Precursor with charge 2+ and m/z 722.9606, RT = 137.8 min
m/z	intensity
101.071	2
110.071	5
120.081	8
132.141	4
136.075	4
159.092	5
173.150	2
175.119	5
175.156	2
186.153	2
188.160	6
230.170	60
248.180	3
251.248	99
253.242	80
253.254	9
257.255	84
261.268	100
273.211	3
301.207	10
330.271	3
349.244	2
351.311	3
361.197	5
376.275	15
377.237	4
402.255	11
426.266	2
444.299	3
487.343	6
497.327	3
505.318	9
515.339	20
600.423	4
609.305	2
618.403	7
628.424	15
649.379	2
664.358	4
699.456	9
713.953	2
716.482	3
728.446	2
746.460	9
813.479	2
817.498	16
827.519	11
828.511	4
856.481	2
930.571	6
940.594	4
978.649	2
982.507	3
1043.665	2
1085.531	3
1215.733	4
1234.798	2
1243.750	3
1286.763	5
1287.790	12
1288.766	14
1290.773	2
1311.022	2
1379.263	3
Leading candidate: (tmt)-ATLLAQIEK(tmt)
P(correct): 99%
Modifications: a TMT 6/10/11-plex tag on the N-terminus and a TMT 6/10/11-plex tag on K9; Formula: C60[13C]8H119N13[15N]2O18; Calculated monoisotopic mass: 1443.9067 Da; Explained intensity: 29%; Bond coverage: 8 of 8; Source protein: Uncharacterized protein (MGAL_10B026829, A0A8B6HMS4); Taxon: Mytilus galloprovincialis; Neutral mass: 1443.907 Da; Residues the ladder does not order: none
Peak identities:
y1	376.275
y2	505.318
y3	618.403
y4	746.460
y5	817.498
y7	1043.665
b1	301.207
b2	402.255
b3	515.339
b4	628.424
b5	699.456
b6	827.519
b7	940.594
y4-H2O	728.446
b3-H2O	497.327
a1	273.211
a3	487.343
precursor-H2O++	713.953
Imm-Q	101.071
cleaved tag	230.170

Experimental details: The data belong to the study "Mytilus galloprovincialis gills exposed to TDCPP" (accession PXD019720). This one is from Mytilus galloprovincialis. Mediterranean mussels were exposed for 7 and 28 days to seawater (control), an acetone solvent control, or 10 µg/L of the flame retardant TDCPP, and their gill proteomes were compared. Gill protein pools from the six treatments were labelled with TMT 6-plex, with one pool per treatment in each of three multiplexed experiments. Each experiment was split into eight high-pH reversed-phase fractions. Sample details: run type: fraction series; material: gills; mixed conditions: control, solvent control (acetone) and TDCPP 10 µg/L at 7 and 28 days; extract: high pH reversed-phase peptide fraction; fraction: fraction 6. Enzyme used for proteolysis: trypsin. These spectra were measured on LTQ Orbitrap Elite.